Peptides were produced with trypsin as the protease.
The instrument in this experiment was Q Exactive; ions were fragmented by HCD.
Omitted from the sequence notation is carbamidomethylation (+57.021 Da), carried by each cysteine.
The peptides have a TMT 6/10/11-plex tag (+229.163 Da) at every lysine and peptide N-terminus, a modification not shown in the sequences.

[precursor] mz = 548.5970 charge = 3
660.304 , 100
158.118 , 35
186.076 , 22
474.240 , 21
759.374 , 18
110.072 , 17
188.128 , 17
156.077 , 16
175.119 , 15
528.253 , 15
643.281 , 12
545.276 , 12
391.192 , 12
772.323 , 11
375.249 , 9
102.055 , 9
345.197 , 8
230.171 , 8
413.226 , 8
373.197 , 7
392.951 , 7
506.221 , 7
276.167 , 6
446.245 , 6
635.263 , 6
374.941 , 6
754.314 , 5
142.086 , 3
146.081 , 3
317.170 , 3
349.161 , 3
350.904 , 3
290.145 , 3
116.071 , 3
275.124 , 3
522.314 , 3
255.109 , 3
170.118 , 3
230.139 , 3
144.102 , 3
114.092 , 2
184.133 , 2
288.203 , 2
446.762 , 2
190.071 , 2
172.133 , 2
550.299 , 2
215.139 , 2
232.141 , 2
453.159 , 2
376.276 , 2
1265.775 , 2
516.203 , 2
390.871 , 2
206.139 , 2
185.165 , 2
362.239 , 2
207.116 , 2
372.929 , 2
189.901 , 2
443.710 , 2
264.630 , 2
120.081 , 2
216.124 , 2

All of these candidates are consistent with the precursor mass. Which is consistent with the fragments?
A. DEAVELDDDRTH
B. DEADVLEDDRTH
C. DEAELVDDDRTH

B
b and y ions with a match: 9 for A, 12 for B and 9 for C.

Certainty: near certain, 99%
Interpreted peaks:
mz,ion
660.304,b4
474.240,b2
759.374,b5
110.072,imm. H
156.077,y1
528.253,y4
643.281,y5
545.276,b3
772.323,y6
102.055,imm. E
345.197,b1
230.171,intact tag
413.226,y3
446.245,a2
754.314,y6-18
516.203,int EDDR
207.116,y3^2
264.630,y4^2